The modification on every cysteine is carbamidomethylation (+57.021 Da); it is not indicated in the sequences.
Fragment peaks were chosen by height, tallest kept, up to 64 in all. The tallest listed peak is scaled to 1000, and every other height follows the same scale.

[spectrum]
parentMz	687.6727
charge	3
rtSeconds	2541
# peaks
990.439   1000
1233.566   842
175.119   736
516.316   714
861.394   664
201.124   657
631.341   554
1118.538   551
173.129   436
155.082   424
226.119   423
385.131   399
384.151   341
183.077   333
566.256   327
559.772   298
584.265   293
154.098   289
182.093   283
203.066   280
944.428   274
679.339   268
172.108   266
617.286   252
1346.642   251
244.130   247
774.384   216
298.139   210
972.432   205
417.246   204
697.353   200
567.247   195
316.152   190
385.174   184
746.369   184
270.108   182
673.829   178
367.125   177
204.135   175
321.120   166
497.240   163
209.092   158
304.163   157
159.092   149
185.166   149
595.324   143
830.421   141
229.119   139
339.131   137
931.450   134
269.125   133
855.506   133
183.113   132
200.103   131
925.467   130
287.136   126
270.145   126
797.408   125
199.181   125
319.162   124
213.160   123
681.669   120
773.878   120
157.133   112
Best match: QASDLSLIDKES(+27.99)DDVLER - 0.90
Chemical formula: C85H141N23O36 | Theoretical neutral mass: 2059.9910 Da | Intensity explained: 76% | Backbone bonds with an ion: 15 of 17 | Protein: Transcription initiation factor TFIID subunit 5 (TAF5, Q15542) | Residues: 509-526 | Taxon: Homo sapiens | Measured neutral mass: 2059.996 Da
Marked peaks: 175.119 [y1]; 304.163 [y2]; 417.246 [y3]; 516.316 [y4]; 631.341 [y5]; 746.369 [y6]; 861.394 [y7]; 990.439 [y8]; 1118.538 [y9]; 559.772 [y9++]; 1233.566 [y10]; 617.286 [y10++]; 1346.642 [y11]; 673.829 [y11++]; 773.878 [y13++]; 830.421 [y14++]; 931.450 [y16++]; 200.103 [b2]; 287.136 [b3]; 972.432 [y8-H2O]; 182.093 [b2-H2O]; 183.077 [b2-NH3]; 269.125 [b3-H2O]; 270.108 [b3-NH3]; 384.151 [b4-H2O]; 385.131 [b4-NH3]; 497.240 [b5-H2O]; 584.265 [b6-H2O]; 697.353 [b7-H2O]; 925.467 [b9-H2O]; 172.108 [a2]; 681.669 [prec-H2O+++]; 173.129 [internal-LS-CO]; 183.113 [internal-LS-H2O]; 185.166 [internal-VL-CO]; 201.124 [internal-LS]; 203.066 [internal-SD]; 213.160 [internal-VL]; 229.119 [internal-DL]; 244.130 [internal-DK]; 298.139 [internal-SDL-H2O]; 316.152 [internal-SDL]; 774.384 [y13++ isotope]

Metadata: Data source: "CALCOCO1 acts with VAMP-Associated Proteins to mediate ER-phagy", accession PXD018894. This one is from Homo sapiens. Sample details: strain: Flp-In T-REx HEK293; material: cell lysate; genotype: stable expression of EGFP-CALCOCO1; treatment: bait: EGFP-CALCOCO1; extract: GFP immunoprecipitate. Proteolytic enzyme: trypsin. Instrument and fragmentation method: Q Exactive, HCD.